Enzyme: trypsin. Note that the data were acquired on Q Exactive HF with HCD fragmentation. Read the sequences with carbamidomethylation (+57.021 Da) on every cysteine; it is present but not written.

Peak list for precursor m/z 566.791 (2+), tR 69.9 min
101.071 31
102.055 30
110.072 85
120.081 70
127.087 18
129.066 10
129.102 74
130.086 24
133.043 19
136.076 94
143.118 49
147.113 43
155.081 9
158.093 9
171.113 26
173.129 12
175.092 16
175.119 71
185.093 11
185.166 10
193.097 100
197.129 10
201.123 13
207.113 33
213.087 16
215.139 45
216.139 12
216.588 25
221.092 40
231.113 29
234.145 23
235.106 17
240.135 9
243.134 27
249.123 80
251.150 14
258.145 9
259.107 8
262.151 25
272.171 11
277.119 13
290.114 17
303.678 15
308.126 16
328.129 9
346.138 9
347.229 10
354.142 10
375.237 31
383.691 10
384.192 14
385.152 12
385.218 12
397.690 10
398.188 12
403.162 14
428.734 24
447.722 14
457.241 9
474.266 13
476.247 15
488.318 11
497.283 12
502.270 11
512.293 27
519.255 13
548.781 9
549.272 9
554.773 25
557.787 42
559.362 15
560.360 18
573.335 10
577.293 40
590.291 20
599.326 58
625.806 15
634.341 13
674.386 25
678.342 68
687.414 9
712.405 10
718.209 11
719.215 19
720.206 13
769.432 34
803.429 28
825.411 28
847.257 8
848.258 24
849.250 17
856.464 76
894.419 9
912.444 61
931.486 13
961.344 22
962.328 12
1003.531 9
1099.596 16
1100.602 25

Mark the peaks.
175.119 y1 +R, 262.151 y2 +S, 375.237 y3 +L, 512.293 y4 +H, 599.326 y5 +S, 712.405 y6 +L, 769.432 y7 +G, 385.218 y7++, 856.464 y8 +S, 428.734 y8++, 1003.531 y9 +F, 502.270 y9++, 277.119 b2 +EF, 158.093 y1-NH3, 259.107 b2-H2O, 346.138 b3-H2O, 403.162 b4-H2O, 102.055 a1, 249.123 a2, 557.787 parent-H2O++, 240.135 internal-SGL-H2O, 258.145 internal-SGL, 110.072 Imm-H, 120.081 Imm-F

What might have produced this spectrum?
EFSGLSHLSR, 99%
Another precursor seems to contribute: GYSFTTTAER [z=2] - 221.092 b2, 308.126 b3, 476.247 y4, 577.293 y5, 678.342 y6, 825.411 y7, 912.444 y8